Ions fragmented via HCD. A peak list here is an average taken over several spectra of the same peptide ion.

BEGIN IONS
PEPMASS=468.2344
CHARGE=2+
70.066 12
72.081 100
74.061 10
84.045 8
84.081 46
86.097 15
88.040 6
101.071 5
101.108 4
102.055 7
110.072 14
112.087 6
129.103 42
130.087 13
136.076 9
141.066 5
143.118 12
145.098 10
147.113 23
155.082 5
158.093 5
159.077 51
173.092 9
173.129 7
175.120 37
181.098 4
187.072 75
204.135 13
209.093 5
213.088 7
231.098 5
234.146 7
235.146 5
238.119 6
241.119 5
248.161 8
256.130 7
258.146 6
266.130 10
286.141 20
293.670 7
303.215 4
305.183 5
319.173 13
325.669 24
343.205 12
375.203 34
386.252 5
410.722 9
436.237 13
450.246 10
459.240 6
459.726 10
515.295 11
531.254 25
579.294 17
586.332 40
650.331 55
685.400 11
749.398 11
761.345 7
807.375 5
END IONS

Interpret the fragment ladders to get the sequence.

A precursor at m/z 468.2344 with charge 2+ means a neutral mass of 934.454 Da.

y ions, from the C-terminus, starting at water plus a proton (19.018):
y1 175.120: +156.102 = R
y2 303.215: +128.095 = K
y3 450.246: +147.031 = M(+15.99)
y4 579.294: +129.048 = E
y5 650.331: +71.037 = A
y6 749.398: +99.067 = V
Intact peptide (MH+) less the final y ion: 186.06 = a gap that fits W, or A + D, or E + G (order open)

b ladder (N-terminus first), start = proton (1.007):
b(n) 187.072: +186.065 = a gap that fits W, or A + D, or E + G (order open)
b(n) 286.141: +99.069 = V
b(n) 761.345: +475.204 = unidentified residues
Taking water and the last b ion from MH+ leaves 156.11 = R

Combined: [gap 186.065]VAEM(+15.99)KR. These steps give only the mass of each gap.

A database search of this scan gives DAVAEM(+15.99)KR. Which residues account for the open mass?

186.065: DA, 186.064 by calculation
Whole peptide: calculated 934.454 Da, measured 934.454.

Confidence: 99%
Peak assignments: y1 +R 175.120, y2 +K 303.215, y3 +M(+15.99) 450.246, y4 +E 579.294, y5 +A 650.331, y5²⁺ 325.669, y6 +V 749.398, y6²⁺ 375.203, y7²⁺ +A 410.722, b2 +DA 187.072, b3 +V 286.141, b7 761.345, y1-NH3 158.093, y3-CH4SO 386.252, y4-CH4SO 515.295, y5-CH4SO 586.332, y5-CH4SO²⁺ 293.670, y6-CH4SO 685.400, y6-CH4SO²⁺ 343.205, a1 88.040, a2 159.077, a3 258.146, parent-CH4SO²⁺ 436.237, parent-NH3²⁺ 459.726, immonium V 72.081, immonium E-H2O 84.045, immonium K-NH3 84.081, immonium K 101.108, immonium E 102.055, immonium R-NH3 112.087